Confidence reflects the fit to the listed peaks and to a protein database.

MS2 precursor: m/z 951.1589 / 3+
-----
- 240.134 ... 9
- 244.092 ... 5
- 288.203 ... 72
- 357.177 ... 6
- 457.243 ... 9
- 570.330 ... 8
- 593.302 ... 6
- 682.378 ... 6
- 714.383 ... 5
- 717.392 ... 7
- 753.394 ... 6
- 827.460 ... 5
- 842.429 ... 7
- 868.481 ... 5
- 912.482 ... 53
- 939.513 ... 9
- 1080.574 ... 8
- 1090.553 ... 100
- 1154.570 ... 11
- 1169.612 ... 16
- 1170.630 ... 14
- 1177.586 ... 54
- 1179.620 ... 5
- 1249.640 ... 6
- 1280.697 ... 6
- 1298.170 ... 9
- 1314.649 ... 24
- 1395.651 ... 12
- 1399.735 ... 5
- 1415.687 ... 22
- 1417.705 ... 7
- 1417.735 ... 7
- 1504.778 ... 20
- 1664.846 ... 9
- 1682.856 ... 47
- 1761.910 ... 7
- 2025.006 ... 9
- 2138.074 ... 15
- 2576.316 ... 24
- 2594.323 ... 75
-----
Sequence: KEPPYVINLDPAVTHSPFESNIDIR
Conf.: 0.90
Could also be: none in contention
PTMs: none; Chemical formula: C129H199N33O40; Error: -0.1 ppm; Explained intensity: 73%; Bonds covered: 10 of 24; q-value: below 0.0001; Protein: GPN-loop GTPase (SMACR_01093, A0A8S8ZJH5); Location: 45-69; Stretches of unproven order: K1-E2, P3-V6, N8-D10, P11-V13, P17-E19, S20-D23, I24-R25
Fragment ions: 1090.553 y9, 2594.323 y23, 288.203 y2, 1177.586 y10, 1682.856 y15, 2576.316 y23-H2O, 1314.649 y11, 1415.687 y12, 1169.612 b10, 2138.074 y19, 240.134 b2-H2O, 1664.846 y15-H2O, 2025.006 y18, 457.243 internal-PPYV, 570.330 internal-PPYVI, 717.392 y6, 1761.910 b16, 1249.640 b11-NH3, 593.302 internal-PAVTHS, 714.383 b6, 827.460 b7

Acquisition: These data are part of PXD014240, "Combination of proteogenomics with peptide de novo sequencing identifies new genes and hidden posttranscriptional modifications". The origin of the sample is Sordaria macrospora. Recorded for this sample: strain: R19027 (wild type); genotype: wild type; genome: PRJNA391581; material: mycelium; time: 7 days; medium: BMM liquid medium; method: trypsin digestion, pH 8. Enzyme: trypsin.